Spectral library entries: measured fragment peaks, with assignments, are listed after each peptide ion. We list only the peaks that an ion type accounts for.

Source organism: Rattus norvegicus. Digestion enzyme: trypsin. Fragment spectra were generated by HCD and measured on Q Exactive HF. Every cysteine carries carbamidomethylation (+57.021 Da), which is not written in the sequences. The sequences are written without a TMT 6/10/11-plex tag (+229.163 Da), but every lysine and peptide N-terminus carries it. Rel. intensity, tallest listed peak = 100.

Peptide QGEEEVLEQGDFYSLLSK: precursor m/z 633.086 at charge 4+
102.055 Th / 16 immonium E, 120.081 Th / 53 immonium F, 136.076 Th / 21 immonium Y, 230.170 Th / 45 whole tag,
376.276 Th / 89 y1, 463.309 Th / 100 y2, 544.298 Th / 11 b3, 576.393 Th / 45 y3,
673.338 Th / 13 b4, 689.470 Th / 10 y4, 776.502 Th / 15 y5, 802.382 Th / 61 b5,
901.449 Th / 48 b6, 939.569 Th / 9 y6, 1014.530 Th / 17 b7, 1143.580 Th / 13 b8
Conf.: very strong

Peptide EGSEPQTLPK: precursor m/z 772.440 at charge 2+
226.120 Th / 3 int. PQ, 230.171 Th / 48 whole tag, 331.220 Th / 6 a1, 359.211 Th / 17 b1,
376.276 Th / 14 y1, 416.237 Th / 5 b2, 473.330 Th / 100 y2, 475.270 Th / 3 a3,
503.266 Th / 7 b3, 586.417 Th / 9 y3, 604.314 Th / 14 a4, 614.301 Th / 3 b4-H2O,
632.310 Th / 58 b4, 687.465 Th / 6 y4, 763.438 Th / 15 precursor-H2O++, 763.933 Th / 17 precursor-NH3++,
857.419 Th / 8 b6, 912.573 Th / 41 y6, 940.468 Th / 5 b7-H2O, 958.467 Th / 17 b7,
1043.566 Th / 5 a8, 1053.538 Th / 7 b8-H2O, 1071.556 Th / 31 b8, 1128.651 Th / 3 y8,
1185.674 Th / 9 y9
Conf.: very strong

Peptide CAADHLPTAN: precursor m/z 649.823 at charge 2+
110.072 Th / 44 immonium H, 133.061 Th / 13 y1, 171.113 Th / 15 int. PT-CO, 173.092 Th / 4 int. TA,
181.097 Th / 13 int. PT-H2O, 199.108 Th / 27 int. PT, 204.099 Th / 18 y2, 230.171 Th / 26 whole tag,
252.135 Th / 25 int. PTA-H2O, 270.145 Th / 18 int. PTA, 305.146 Th / 9 y3, 384.186 Th / 7 y7++,
385.172 Th / 24 y4-NH3, 392.684 Th / 74 b5++, 402.198 Th / 84 y4, 449.227 Th / 30 b6++,
497.757 Th / 5 b7++, 515.281 Th / 6 y5, 532.275 Th / 8 b3, 548.272 Th / 6 b8++,
641.309 Th / 8 precursor-NH3++, 647.303 Th / 75 b4, 756.368 Th / 13 a5, 784.362 Th / 100 b5,
869.449 Th / 15 a6, 897.447 Th / 52 b6
Conf.: very strong